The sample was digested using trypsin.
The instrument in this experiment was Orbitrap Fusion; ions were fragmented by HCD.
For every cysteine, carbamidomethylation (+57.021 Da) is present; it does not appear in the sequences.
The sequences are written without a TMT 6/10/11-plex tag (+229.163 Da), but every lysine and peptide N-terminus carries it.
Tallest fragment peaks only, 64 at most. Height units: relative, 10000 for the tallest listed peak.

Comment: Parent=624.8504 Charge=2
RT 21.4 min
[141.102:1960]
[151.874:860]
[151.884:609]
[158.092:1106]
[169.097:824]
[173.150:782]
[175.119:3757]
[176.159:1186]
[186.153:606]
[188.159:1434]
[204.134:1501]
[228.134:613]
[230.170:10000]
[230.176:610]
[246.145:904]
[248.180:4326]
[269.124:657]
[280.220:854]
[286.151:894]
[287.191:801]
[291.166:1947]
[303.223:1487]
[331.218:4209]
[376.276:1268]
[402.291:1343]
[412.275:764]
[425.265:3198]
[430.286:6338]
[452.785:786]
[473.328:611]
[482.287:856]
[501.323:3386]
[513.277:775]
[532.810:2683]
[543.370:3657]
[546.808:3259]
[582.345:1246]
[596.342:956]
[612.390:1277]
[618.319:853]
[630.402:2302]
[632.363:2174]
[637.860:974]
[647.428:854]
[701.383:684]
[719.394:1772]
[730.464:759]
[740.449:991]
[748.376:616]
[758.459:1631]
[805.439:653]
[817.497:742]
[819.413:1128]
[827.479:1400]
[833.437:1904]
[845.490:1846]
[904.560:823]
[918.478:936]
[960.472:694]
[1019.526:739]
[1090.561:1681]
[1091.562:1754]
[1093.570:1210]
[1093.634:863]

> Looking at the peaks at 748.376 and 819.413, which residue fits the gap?
It works out to 71.037, which fits alanine (A) (residue mass 71.037).

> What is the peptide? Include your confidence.
#1 TVAMSNLQR, 99%

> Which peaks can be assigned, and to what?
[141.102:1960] [n/a]
[151.874:860] [n/a]
[151.884:609] [n/a]
[158.092:1106] [y1-17]
[169.097:824] [n/a]
[173.150:782] [n/a]
[175.119:3757] [y1]
[176.159:1186] [n/a]
[186.153:606] [n/a]
[188.159:1434] [n/a]
[204.134:1501] [n/a]
[228.134:613] [n/a]
[230.170:10000] [tag ion]
[230.176:610] [n/a]
[246.145:904] [n/a]
[248.180:4326] [n/a]
[269.124:657] [n/a]
[280.220:854] [n/a]
[286.151:894] [y2-17]
[287.191:801] [n/a]
[291.166:1947] [n/a]
[303.223:1487] [a1]
[331.218:4209] [b1]
[376.276:1268] [n/a]
[402.291:1343] [a2]
[412.275:764] [b2-18]
[425.265:3198] [n/a]
[430.286:6338] [b2]
[452.785:786] [n/a]
[473.328:611] [a3]
[482.287:856] [n/a]
[501.323:3386] [b3]
[513.277:775] [y4-17]
[532.810:2683] [n/a]
[543.370:3657] [n/a]
[546.808:3259] [n/a]
[582.345:1246] [n/a]
[596.342:956] [n/a]
[612.390:1277] [n/a]
[618.319:853] [n/a]
[630.402:2302] [n/a]
[632.363:2174] [b4]
[637.860:974] [n/a]
[647.428:854] [n/a]
[701.383:684] [b5-18]
[719.394:1772] [b5]
[730.464:759] [n/a]
[740.449:991] [n/a]
[748.376:616] [y6]
[758.459:1631] [n/a]
[805.439:653] [a6]
[817.497:742] [n/a]
[819.413:1128] [y7]
[827.479:1400] [n/a]
[833.437:1904] [b6]
[845.490:1846] [n/a]
[904.560:823] [n/a]
[918.478:936] [y8]
[960.472:694] [n/a]
[1019.526:739] [n/a]
[1090.561:1681] [n/a]
[1091.562:1754] [n/a]
[1093.570:1210] [n/a]
[1093.634:863] [n/a]

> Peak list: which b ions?
b1, b2, b3, b4, b5 and b6.

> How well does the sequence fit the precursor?
Using the theoretical m/z of 624.8502, one obtains an error of +0.3 ppm.

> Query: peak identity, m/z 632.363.
mz=632.363; ion=b4; description=the first 4 residues (TVAM), charge 1+

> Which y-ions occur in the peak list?
y1, y6, y7 and y8.